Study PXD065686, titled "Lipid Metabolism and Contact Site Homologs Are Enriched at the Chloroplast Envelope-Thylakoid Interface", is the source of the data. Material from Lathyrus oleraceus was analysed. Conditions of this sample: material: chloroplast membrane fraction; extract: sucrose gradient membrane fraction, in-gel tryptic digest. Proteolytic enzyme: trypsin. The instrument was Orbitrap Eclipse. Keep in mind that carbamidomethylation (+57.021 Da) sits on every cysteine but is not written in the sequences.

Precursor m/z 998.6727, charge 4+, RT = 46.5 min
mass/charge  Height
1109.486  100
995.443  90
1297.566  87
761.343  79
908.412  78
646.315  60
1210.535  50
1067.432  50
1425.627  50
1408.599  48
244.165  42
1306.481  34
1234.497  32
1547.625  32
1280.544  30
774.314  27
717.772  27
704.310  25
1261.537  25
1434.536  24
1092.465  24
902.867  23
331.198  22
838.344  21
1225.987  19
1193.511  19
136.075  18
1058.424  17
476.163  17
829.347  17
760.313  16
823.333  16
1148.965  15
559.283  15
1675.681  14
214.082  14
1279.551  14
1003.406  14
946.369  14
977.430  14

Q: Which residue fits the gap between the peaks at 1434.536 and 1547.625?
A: Here the gap is 113.089, a match for leucine or isoleucine (L/I) with its residue mass of 113.084.

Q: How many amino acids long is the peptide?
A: 37 amino acid residues.

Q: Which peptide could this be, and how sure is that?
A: SSGEDGGEDRNSDQLQESNQYNGVQSTNSFDSNNSPK, 99%

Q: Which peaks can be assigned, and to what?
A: 1109.486 (y10) | 995.443 (y9) | 1297.566 (y12) | 761.343 (y7) | 908.412 (y8) | 646.315 (y6) | 1210.535 (y11) | 1067.432 (b20²⁺) | 1425.627 (y13) | 1408.599 (y13-NH3) | 244.165 (y2) | 1306.481 (b13) | 1234.497 (b23²⁺) | 1547.625 (b15) | 1280.544 (y12-NH3) | 774.314 (b15²⁺) | 717.772 (b14²⁺) | 704.310 (y13-H2O²⁺) | 1434.536 (b14) | 1092.465 (y10-NH3) | 902.867 (b17²⁺) | 331.198 (y3) | 838.344 (b16²⁺) | 1225.987 (b23-NH3²⁺) | 1193.511 (y11-NH3) | 136.075 (imm Y) | 1058.424 (b20-H2O²⁺) | 476.163 (b5) | 1148.965 (b21²⁺) | 559.283 (y5) | 1675.681 (b16) | 214.082 (b3-H2O) | 1003.406 (b19²⁺) | 977.430 (y9-H2O)

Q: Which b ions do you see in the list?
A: b5, b13, b14, b15, b16, b17, b19, b20, b21 and b23.